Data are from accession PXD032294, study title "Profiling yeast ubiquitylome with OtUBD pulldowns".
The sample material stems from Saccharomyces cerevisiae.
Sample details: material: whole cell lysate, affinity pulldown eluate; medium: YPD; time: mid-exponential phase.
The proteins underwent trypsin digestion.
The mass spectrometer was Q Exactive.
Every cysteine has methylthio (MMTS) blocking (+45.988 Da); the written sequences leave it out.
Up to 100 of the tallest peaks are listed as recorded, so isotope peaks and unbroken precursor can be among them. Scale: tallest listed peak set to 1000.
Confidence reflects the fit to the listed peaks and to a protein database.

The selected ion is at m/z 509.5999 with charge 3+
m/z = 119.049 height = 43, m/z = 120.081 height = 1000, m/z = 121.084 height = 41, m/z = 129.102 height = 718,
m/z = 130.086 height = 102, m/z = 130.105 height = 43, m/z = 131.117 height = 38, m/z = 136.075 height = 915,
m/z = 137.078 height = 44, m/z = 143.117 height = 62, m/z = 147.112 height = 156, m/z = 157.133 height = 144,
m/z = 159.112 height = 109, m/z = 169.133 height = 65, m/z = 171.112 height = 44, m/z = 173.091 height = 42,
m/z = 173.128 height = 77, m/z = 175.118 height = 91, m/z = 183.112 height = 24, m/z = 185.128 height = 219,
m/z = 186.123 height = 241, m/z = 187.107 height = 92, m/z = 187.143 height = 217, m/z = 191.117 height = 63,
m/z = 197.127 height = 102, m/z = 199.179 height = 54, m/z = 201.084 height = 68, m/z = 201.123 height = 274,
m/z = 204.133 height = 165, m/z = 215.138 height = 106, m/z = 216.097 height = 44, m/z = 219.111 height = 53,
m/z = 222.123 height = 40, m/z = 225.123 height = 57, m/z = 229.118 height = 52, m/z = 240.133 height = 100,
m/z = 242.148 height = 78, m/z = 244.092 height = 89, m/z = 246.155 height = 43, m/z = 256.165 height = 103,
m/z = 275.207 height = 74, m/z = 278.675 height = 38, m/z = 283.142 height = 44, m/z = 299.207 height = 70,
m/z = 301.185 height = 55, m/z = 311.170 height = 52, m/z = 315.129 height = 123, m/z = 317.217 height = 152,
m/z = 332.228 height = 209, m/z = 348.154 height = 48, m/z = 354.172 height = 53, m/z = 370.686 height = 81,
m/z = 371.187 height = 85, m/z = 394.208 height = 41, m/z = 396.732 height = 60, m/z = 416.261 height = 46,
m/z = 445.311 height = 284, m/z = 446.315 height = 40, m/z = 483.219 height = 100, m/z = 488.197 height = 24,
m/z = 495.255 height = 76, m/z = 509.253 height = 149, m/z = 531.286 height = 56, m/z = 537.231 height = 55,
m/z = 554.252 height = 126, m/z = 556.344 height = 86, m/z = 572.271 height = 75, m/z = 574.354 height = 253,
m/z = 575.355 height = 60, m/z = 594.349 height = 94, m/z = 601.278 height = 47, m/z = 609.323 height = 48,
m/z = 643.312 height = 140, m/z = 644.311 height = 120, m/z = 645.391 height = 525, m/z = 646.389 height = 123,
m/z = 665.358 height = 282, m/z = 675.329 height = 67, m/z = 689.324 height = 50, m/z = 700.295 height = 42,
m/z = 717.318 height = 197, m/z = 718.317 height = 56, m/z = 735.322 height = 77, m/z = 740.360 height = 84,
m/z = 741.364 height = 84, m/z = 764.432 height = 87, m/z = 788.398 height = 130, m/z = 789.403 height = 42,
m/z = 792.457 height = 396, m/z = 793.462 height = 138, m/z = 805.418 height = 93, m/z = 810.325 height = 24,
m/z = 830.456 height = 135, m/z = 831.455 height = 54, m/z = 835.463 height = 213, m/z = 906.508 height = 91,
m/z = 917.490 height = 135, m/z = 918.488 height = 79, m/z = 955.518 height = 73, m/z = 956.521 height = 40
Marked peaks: 120.08 is immonium F, 121.08 is immonium F iso1, 129.10 is y1-H2O+, 130.09 is y1-NH3+, 130.11 is y1-H2O+ iso1, 136.08 is immonium Y, 137.08 is immonium Y iso1, 143.12 is int. LG-CO, 147.11 is y1+, 171.11 is int. LG, 173.09 is int. EA-CO, 186.12 is int. GK, 191.12 is int. FA-CO, 201.08 is int. EA, 216.10 is int. NE-CO, 219.11 is int. FA, 240.13 is b2-H2O+, 244.09 is int. NE, 275.21 is y2+, 278.68 is y5-H2O++, 299.21 is int. LGK, 315.13 is int. NEA, 332.23 is y3+, 348.15 is int. FAE, 354.17 is b3-H2O+, 396.73 is y7++, 445.31 is y4+, 446.32 is y4+ iso1, 483.22 is b4-H2O+, 554.25 is b5-H2O+, 556.34 is y5-H2O+, 572.27 is b5+, 574.35 is y5+, 575.36 is y5+ iso1, 645.39 is y6+, 646.39 is y6+ iso1, 717.32 is b6-H2O+, 718.32 is b6-H2O+ iso1, 735.32 is b6+, 792.46 is y7+, 793.46 is y7+ iso1, 955.52 is y8+, 956.52 is y8+ iso1
Peptide matches:
* EKNEAYFAELGKK [secure, 99%]
Molecular formula: C69H107N17O22; Intensity explained: 58%; Source protein: ADP-ribosylation factor GTPase-activating protein GCS1 (GCS1, P35197); Protein positions: 183-195; Observed mass: 1525.778 Da; Order not fixed by the main ion series: E1-A5